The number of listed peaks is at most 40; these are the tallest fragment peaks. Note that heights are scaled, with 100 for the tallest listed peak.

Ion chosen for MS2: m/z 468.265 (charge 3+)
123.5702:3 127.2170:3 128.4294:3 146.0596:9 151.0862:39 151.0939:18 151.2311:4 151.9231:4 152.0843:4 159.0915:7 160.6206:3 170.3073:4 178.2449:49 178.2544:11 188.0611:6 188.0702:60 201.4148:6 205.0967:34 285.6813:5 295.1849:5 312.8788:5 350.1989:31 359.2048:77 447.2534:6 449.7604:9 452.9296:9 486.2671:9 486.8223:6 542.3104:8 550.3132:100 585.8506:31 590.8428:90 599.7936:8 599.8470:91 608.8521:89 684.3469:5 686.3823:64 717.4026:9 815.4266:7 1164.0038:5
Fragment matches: 550.3132 -> b9++, 599.8470 -> b10++, 590.8428 -> b10-H2O++, 359.2048 -> y5++, 686.3823 -> b6+, 205.0967 -> y1+, 350.1989 -> y5-H2O++, 717.4026 -> y5+, 486.2671 -> b8++, 159.0915 -> imm W, 815.4266 -> b7+
Peptide matches:
  RVLSTEERKVW - 0.99
Chemical formula: C62H103N19O18; Monoisotopic mass: 1401.7728 Da; Bond coverage: 5 of 10; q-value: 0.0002; Species: Homo sapiens; Measured neutral mass: 1401.773 Da

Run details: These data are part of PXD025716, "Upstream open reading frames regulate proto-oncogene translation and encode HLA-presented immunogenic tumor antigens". Taxonomy: Homo sapiens. Recorded for this sample: material: CD34-enriched hematopoietic progenitor cells from mobilized blood; clinical group: benign (no hematological malignancy); extract: HLA class I peptides (W6/32 immunoaffinity); method: nano-LC-MS/MS, Orbitrap Fusion Lumos, CID, positive. No protease step here; the peptides were measured undigested. The data were collected using CID fragmentation.